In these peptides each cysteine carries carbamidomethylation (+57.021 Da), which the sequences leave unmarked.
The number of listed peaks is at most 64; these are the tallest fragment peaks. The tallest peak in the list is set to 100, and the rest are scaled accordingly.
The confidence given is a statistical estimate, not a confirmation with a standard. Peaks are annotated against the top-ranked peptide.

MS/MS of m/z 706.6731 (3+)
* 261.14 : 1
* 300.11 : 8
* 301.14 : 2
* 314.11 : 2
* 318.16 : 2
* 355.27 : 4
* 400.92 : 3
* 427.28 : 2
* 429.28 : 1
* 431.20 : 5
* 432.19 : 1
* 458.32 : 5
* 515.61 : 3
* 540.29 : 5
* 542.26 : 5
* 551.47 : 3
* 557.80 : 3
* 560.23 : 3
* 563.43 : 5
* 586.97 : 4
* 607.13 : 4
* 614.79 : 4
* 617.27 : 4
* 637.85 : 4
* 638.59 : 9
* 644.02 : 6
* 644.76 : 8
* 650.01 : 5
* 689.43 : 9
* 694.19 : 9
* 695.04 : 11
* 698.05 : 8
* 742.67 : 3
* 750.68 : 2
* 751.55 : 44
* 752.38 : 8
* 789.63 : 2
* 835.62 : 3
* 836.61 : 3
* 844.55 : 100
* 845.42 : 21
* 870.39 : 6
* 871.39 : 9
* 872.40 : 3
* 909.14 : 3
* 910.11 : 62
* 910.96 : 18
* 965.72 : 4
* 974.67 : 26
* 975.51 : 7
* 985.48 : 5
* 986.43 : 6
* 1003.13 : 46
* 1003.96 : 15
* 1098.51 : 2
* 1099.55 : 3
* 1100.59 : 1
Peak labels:
m/z 844.55: y14²⁺
m/z 910.11: y15²⁺
m/z 1003.13: y17²⁺
m/z 751.55: y13²⁺
m/z 974.67: y16²⁺
m/z 694.19: y12²⁺
m/z 300.11: b3
m/z 540.29: y4
m/z 431.20: b4
m/z 617.27: b5
m/z 586.97: y10²⁺
m/z 551.47: y9²⁺
m/z 400.92: y6²⁺
m/z 432.19: b4+i
Peptide candidates:
  LGEMWNNTAADDK[Label:2H(4)]QPYEK[Label:2H(4)] 99%
Calculated mass: 2116.9975 Da; Precursor mass error: -0.0 ppm; Cleavages seen: 10 of 17; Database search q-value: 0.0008; Source protein: High mobility group protein B1 (HMGB1, P09429); Observed mass: 2116.997 Da; Order not fixed by the main ion series: N7-T8, A10-D12, K13-Q14, P15-K18

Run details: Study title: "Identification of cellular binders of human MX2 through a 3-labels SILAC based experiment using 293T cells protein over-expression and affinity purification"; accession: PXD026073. The origin of the sample is Homo sapiens. Digest: trypsin. MS/MS acquired on LTQ Orbitrap Velos. Fragment m/z values are accurate only to about 0.5.